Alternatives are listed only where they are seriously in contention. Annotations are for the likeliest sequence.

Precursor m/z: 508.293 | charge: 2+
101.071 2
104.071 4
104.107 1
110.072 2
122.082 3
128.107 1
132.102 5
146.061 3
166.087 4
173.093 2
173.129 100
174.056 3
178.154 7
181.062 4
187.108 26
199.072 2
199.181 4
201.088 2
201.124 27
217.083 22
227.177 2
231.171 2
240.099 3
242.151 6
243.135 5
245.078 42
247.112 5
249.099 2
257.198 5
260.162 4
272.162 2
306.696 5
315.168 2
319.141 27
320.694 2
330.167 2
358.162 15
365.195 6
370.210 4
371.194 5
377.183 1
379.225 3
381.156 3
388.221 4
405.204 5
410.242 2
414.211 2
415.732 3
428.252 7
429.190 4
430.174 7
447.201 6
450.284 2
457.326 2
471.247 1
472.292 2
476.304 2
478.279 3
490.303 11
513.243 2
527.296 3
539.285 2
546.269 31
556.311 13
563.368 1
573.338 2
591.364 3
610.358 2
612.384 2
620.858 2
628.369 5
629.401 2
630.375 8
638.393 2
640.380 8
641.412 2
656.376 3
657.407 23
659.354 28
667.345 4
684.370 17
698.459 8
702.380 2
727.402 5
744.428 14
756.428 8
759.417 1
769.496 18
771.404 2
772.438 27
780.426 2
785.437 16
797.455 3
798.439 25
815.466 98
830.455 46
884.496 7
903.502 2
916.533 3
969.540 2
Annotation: y1 +I = 132.102 | y2 +Q = 260.162 | y3 +Q = 388.221 | y5 +KI = 629.401 | y6 +D = 744.428 | y7 +A = 815.466 | b2 +SI = 201.124 | b3 +A = 272.162 | b6 +DKI = 628.369 | b7 +Q = 756.428 | b8 +Q = 884.496 | y2-H2O = 242.151 | y2-NH3 = 243.135 | y3-H2O = 370.210 | y3-NH3 = 371.194 | y6-NH3 = 727.402 | y7-H2O = 797.455 | y7-NH3 = 798.439 | b6-H2O = 610.358 | a2 = 173.129 | int(ADK) = 315.168 | int(IADK) = 428.252 | immonium Q = 101.071
First choice: SIADKIQQI
P(correct): 99%
Alternatives: n/a
Modifications: none | Elemental formula: C44H78N12O15 | From protein: Dimethyladenosine transferase (DIMT1, Q9UNQ2) | Protein positions: 271-279 | Order taken from the database: S1-I2, K5-I6

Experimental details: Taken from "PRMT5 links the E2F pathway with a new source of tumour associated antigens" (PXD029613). Sample organism: Homo sapiens. Immunopeptidomics of HLA class I peptides from HCT116 colon cancer cells treated with the PRMT5 inhibitor T1-44 or DMSO vehicle. The aim is to find retained-intron-derived peptides presented on MHC class I after PRMT5 inhibition. Recorded for this sample: strain: HCT116; material: colon cancer cells. These peptides were analyzed without prior protease digestion. Instrument: Orbitrap Fusion Lumos.